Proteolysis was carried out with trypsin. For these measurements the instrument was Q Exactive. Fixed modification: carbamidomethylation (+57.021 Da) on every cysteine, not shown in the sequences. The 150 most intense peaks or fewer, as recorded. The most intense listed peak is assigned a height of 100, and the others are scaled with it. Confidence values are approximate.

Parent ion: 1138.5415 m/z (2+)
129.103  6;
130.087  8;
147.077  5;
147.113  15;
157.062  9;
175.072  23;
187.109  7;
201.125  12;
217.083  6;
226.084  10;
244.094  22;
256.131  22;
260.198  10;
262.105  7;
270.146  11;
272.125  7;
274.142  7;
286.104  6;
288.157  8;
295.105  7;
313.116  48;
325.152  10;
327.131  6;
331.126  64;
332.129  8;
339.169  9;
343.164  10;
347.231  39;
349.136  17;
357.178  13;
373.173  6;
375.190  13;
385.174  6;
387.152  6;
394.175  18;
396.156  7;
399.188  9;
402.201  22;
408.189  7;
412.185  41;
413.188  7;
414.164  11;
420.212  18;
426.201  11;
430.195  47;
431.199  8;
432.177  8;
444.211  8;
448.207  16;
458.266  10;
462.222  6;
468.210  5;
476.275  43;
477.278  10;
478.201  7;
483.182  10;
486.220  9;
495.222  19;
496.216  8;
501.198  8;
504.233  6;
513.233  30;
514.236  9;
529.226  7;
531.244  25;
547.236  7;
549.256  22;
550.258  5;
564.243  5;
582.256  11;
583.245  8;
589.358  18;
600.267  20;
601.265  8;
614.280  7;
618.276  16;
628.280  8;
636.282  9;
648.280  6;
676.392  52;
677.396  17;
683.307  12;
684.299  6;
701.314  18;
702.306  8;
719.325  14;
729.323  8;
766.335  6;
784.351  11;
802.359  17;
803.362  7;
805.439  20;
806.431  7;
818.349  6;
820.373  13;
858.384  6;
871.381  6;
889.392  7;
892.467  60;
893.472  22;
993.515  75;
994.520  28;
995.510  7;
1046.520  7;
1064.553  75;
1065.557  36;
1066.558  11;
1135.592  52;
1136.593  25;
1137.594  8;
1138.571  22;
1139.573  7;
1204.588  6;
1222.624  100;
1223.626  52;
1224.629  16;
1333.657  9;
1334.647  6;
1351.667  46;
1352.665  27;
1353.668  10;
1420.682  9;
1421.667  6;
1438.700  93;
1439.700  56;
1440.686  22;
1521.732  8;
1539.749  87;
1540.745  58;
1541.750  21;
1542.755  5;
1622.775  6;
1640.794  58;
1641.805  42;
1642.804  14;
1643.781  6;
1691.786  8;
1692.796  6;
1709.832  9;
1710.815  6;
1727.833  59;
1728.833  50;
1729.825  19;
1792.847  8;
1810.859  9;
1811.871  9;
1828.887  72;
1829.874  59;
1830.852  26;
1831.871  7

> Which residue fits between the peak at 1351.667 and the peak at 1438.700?
A difference of 87.033 is observed; it matches serine (S), residue mass 87.032.

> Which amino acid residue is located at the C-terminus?
Lysine (K).

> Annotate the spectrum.
147.113 is y1; 260.198 is y2; 347.231 is y3; 476.275 is y4; 589.358 is y5; 676.392 is y6; 805.439 is y7; 892.467 is y8; 993.515 is y9; 1064.553 is y10; 1135.592 is y11; 1222.624 is y12; 1351.667 is y13; 1438.700 is y14; 1539.749 is y15; 1640.794 is y16; 1727.833 is y17; 1828.887 is y18; 175.072 is b2; 262.105 is b3; 349.136 is b4; 448.207 is b5; 549.256 is b6; 636.282 is b7; 129.103 is y1-H2O; 130.087 is y1-NH3; 458.266 is y4-H2O; 1333.657 is y13-H2O; 1420.682 is y14-H2O; 1421.667 is y14-NH3; 1521.732 is y15-H2O; 1622.775 is y16-H2O; 1709.832 is y17-H2O; 1810.859 is y18-H2O; 157.062 is b2-H2O; 244.094 is b3-H2O; 331.126 is b4-H2O; 430.195 is b5-H2O; 531.244 is b6-H2O; 618.276 is b7-H2O; 719.325 is b8-H2O; 820.373 is b9-H2O; 147.077 is a2; 420.212 is a5; 187.109 is internal SV; 201.125 is internal VT; 217.083 is internal SE; 256.131 is internal SSV-H2O; 270.146 is internal SVT-H2O; 274.142 is internal SSV; 288.157 is internal SVT; 375.190 is internal SSVT; 332.129 is b4-H2O isotope; 431.199 is b5-H2O isotope; 477.278 is y4 isotope; 550.258 is b6 isotope; 677.396 is y6 isotope; 893.472 is y8 isotope; 994.520 is y9 isotope; 1065.557 is y10 isotope; 1066.558 is y10 2nd isotope; 1136.593 is y11 isotope; 1137.594 is y11 2nd isotope; 1223.626 is y12 isotope; 1224.629 is y12 2nd isotope; 1352.665 is y13 isotope; 1353.668 is y13 2nd isotope; 1439.700 is y14 isotope; 1540.745 is y15 isotope; 1541.750 is y15 2nd isotope; 1542.755 is y15 3rd isotope; 1641.805 is y16 isotope; 1642.804 is y16 2nd isotope; 1728.833 is y17 isotope; 1729.825 is y17 2nd isotope; 1811.871 is y18-H2O isotope

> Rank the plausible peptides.
1. SSSSVTSTTSESAATSESIESLK (99%)

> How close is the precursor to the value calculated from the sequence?
The theoretical m/z is 1138.5348, which gives an error of +5.9 ppm.

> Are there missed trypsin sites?
The peptide contains none.